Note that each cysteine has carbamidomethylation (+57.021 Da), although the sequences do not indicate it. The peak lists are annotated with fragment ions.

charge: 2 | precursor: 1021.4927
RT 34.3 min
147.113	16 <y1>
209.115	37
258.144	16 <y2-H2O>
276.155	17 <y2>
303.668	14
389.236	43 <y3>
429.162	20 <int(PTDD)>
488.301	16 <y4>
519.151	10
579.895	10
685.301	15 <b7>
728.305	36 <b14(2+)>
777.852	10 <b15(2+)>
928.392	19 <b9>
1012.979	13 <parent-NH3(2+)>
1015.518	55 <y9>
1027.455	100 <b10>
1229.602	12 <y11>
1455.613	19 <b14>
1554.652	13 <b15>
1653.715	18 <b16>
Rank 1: TGNAGFHQDVPTDDVVIEK, probability 0.99
PTMs: none
Elemental formula: C88H136N24O32
Calculated mass: 2040.9752 Da
Mass error: -2.2 ppm
Bond coverage: 9 of 18
Measured neutral mass: 2040.971 Da
Order taken from the database: T1-H7, P11-D14

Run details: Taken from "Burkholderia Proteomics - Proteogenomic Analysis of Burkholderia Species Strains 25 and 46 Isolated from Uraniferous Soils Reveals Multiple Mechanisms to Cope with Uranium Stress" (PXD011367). The sample originates from Burkholderia sp. H5.7(2011). The digesting enzyme was trypsin. The instrument in this experiment was Q Exactive.